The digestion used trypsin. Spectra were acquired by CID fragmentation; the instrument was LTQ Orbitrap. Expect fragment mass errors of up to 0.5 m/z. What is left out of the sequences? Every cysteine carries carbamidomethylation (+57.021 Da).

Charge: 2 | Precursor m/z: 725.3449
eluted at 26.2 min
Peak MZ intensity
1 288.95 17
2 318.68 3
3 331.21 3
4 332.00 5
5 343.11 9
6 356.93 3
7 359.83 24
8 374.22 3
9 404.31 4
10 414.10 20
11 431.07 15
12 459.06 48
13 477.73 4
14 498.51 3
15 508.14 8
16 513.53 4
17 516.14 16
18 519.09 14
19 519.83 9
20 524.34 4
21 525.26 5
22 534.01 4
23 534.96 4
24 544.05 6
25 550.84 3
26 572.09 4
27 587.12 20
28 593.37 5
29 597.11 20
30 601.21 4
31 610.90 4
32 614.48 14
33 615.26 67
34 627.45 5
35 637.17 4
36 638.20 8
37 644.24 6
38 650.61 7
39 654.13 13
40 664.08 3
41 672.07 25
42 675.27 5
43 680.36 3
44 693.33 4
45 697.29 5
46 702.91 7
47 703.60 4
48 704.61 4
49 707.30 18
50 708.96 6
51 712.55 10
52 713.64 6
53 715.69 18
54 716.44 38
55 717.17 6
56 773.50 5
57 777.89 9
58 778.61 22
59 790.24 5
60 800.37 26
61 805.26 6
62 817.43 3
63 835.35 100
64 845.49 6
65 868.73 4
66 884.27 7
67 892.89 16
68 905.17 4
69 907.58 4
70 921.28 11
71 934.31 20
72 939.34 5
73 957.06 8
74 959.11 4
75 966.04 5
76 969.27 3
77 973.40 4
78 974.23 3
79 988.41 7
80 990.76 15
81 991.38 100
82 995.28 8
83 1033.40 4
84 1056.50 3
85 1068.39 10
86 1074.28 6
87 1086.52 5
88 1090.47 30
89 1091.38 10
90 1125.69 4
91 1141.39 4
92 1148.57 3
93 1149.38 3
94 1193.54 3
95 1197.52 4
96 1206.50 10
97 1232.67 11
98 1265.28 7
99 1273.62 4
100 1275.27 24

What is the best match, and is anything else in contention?
* CGAAVGVGPDYLDR	secure

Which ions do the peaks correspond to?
{"835.35": "y7", "991.38": "y9", "615.26": "b7", "459.06": "b5", "716.44": "parent-H2O^2", "1090.47": "y10", "672.07": "b8", "359.83": "b4", "1275.27": "b13", "934.31": "y8", "597.11": "b7-H2O", "288.95": "b3", "516.14": "b6", "431.07": "a5", "654.13": "b8-H2O", "1232.67": "y12", "1091.38": "y10+i", "884.27": "b10", "332.00": "a4", "973.40": "y9-H2O"}